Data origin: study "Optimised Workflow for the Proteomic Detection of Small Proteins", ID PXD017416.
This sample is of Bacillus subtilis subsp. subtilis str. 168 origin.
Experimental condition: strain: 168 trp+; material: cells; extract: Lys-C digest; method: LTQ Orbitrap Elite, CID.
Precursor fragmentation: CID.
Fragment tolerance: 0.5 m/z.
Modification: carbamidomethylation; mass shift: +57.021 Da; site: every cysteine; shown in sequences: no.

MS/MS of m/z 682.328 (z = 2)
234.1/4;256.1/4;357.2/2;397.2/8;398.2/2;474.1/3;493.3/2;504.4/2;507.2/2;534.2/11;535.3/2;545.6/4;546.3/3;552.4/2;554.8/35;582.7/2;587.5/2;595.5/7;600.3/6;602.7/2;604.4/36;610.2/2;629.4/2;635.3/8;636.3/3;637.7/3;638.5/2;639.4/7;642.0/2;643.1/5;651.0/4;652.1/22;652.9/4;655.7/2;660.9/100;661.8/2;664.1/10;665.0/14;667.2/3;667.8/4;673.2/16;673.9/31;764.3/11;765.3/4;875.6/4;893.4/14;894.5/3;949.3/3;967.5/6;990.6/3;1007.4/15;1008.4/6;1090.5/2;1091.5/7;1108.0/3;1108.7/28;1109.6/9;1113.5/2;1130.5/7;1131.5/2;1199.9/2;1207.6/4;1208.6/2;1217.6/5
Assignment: (carb)-LVTNEETHYSK
Match confidence: probable
Molecular formula: C58H90N16O22
Calculated mass: 1362.6416 Da
Share of listed intensity explained: 50%
Cleavages seen: 10 of 10
Protein match: Ferredoxin--NADP reductase 2 (yumC, O05268)
Residues: 103-113
Taxon: Bacillus subtilis
Measured neutral mass: 1362.641 Da
Order taken from the database: none
Identified fragments:
* 234.1 = y2
* 397.2 = y3
* 534.2 = y4
* 635.3 = y5
* 764.3 = y6
* 893.4 = y7
* 1007.4 = y8
* 1108.7 = y9
* 554.8 = y9++
* 1207.6 = y10
* 604.4 = y10++
* 256.1 = b2
* 357.2 = b3
* 600.3 = b5
* 967.5 = b8
* 1130.5 = b9
* 1217.6 = b10
* 1090.5 = y9-H2O
* 1091.5 = y9-NH3
* 1113.5 = b9-NH3
* 673.2 = precursor-H2O++
* 398.2 = y3 isotope
* 535.3 = y4 isotope
* 636.3 = y5 isotope
* 765.3 = y6 isotope
* 894.5 = y7 isotope
* 1008.4 = y8 isotope
* 1109.6 = y9 isotope
* 1131.5 = b9 isotope
* 1208.6 = y10 isotope